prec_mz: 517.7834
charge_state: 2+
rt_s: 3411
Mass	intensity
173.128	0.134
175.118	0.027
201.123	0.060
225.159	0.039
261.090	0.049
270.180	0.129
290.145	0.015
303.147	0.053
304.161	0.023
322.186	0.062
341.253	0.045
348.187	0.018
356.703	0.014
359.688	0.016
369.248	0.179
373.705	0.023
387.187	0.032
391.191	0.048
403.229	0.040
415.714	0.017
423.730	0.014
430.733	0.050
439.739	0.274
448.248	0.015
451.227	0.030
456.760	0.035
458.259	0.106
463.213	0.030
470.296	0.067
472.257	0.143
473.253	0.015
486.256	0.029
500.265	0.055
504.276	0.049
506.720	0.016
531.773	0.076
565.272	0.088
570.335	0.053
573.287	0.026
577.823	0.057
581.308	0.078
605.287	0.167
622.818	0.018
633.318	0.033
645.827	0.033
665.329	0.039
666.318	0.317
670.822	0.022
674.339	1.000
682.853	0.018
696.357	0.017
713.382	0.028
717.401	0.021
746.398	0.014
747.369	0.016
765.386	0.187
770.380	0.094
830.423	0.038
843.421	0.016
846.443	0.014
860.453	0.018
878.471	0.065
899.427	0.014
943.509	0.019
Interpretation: GVLVTNEFR (confidence 0.50); or GVIVTNEFR (confidence 0.50)
Fragment assignments, assuming the first:
mz,ion
175.118,y1+
270.180,b3+
322.186,y2+
341.253,a4+
369.248,b4+
430.733,y7-H2O++
439.739,y7++
451.227,y3+
470.296,b5+
565.272,y4+
666.318,y5+
696.357,b7-NH3+
713.382,b7+
747.369,y6-H2O+
765.386,y6+
843.421,b8-NH3+
860.453,b8+
878.471,y7+

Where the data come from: Proteins were subjected to digestion with trypsin. Which instrument and fragmentation? LTQ Orbitrap Velos and CID.